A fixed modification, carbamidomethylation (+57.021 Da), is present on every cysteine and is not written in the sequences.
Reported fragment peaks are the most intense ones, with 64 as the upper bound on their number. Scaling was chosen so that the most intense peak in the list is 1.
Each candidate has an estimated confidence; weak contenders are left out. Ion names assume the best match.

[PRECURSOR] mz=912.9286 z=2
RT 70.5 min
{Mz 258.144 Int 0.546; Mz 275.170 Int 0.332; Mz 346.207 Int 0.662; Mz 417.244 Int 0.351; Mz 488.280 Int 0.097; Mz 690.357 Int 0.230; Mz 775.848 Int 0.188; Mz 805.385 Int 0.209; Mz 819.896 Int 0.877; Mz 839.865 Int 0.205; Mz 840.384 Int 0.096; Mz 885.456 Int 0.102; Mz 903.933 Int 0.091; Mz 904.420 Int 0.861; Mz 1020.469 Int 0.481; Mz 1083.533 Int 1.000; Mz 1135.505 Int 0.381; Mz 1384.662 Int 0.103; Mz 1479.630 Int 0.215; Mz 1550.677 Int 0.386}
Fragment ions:
  275.170 y2 +QK
  346.207 y3 +A
  417.244 y4 +A
  488.280 y5 +A
  690.357 y7 +AM
  805.385 y8 +D
  819.896 y15^2
  1020.469 b9
  1135.505 b10 +D
  1479.630 b14
  1550.677 b15 +A
  775.848 b15^2
  839.865 b16^2 +Q
  258.144 y2-NH3
  904.420 parent-NH3^2
Proposed peptide: ADEAYRKADDAMAAAQK (99%)
PTMs: none
Chemical formula: C75H121N23O28S
Precursor error: -2.5 ppm
Cleavages seen: 8 of 16
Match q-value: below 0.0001
From protein: Major outer membrane lipoprotein (oprI, Q88KG8)
Residues: 45-61
Protein's organism: Pseudomonas putida
Residues whose order the peaks leave open: A1-D2, E3-D9, A11-M12

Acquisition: Taxonomy: Pseudomonas putida KT2440. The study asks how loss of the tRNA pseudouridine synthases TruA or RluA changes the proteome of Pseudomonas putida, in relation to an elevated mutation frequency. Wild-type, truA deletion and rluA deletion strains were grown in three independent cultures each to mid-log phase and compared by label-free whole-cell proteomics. Experimental condition: strain: PaW85 (KT2440 isogenic); material: whole cells; genotype: rluA deletion; medium: M9 glucose + casamino acids; time: mid-log phase. Cleaved with trypsin. The peptides were measured on LTQ Orbitrap XL.